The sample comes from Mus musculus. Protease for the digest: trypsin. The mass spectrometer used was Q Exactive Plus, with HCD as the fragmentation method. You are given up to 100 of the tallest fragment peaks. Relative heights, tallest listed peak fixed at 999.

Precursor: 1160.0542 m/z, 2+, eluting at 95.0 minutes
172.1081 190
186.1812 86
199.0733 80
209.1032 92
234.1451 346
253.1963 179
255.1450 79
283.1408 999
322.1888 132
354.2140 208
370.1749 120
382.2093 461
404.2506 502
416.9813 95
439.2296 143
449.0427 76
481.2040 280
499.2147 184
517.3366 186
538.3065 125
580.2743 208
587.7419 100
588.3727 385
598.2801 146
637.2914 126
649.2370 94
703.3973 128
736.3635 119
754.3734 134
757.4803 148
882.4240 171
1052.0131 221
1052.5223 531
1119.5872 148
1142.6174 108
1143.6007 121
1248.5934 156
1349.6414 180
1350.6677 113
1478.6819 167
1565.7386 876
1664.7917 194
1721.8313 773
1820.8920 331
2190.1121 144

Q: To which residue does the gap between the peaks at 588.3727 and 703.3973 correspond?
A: Difference 115.0246, in line with aspartate (D) (residue mass 115.0269).

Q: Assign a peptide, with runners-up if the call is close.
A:
1) ESPGQVGVSETENSSQDALGLSK (confidence 99%)

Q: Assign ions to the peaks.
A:
mz,ion
283.1408,int PGQ
1565.7386,y15
1721.8313,y17
1052.5223,y21++ isotope
404.2506,y4
382.2093,int PGQV
588.3727,y6
234.1451,y2
1820.8920,y18
481.2040,b5-H2O
1052.0131,y21++
580.2743,b6-H2O
1664.7917,y16
517.3366,y5
499.2147,b5
1349.6414,y13
1478.6819,y14
1248.5934,y12
598.2801,b6
439.2296,int PGQVG
754.3734,b8
703.3973,y7
637.2914,b7-H2O
370.1749,int SPGQ
736.3635,b8-H2O
199.0733,b2-H2O